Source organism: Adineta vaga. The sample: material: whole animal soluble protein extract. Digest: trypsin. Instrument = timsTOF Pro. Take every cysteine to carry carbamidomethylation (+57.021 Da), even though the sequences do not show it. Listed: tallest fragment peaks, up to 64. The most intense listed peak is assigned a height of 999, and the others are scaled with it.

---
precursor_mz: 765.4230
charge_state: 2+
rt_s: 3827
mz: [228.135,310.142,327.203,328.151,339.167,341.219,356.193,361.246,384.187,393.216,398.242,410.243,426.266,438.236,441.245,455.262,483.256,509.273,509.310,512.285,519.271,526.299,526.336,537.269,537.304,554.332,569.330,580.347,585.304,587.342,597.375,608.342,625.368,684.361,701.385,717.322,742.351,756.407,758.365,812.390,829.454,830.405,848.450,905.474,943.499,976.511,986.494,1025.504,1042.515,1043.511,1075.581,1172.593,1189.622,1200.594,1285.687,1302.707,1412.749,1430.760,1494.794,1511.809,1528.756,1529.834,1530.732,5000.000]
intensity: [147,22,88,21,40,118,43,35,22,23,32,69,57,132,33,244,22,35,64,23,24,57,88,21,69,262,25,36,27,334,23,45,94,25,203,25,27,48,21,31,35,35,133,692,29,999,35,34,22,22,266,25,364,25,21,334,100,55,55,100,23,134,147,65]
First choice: VQLNVAGFNPETIK
Est. probability: 99%
Molecular formula: C69H112N18O21 | Theoretical neutral mass: 1528.8249 Da | Cleavages seen: 10 of 13 | Measured neutral mass: 1528.831 Da | Residues the ladder does not order: P10-E11, T12-K14
Fragment annotation: 228.135 (b2); 310.142 (int. PET-H2O); 327.203 (int. LNV); 328.151 (int. PET); 341.219 (b3); 356.193 (int. QLN); 361.246 (y3); 398.242 (int. LNVA); 438.236 (b4-NH3); 455.262 (b4); 526.336 (a5); 537.304 (b5-NH3); 554.332 (b5); 569.330 (y5-H2O); 587.342 (y5); 597.375 (a6); 608.342 (b6-NH3); 625.368 (b6); 684.361 (y6-NH3); 701.385 (y6); 829.454 (b8); 848.450 (y7); 905.474 (y8); 943.499 (b9); 976.511 (y9); 1075.581 (y10); 1172.593 (y11-NH3); 1189.622 (y11); 1285.687 (y12-NH3); 1302.707 (y12); 1412.749 (y13-H2O); 1430.760 (y13); 1529.834 (prec)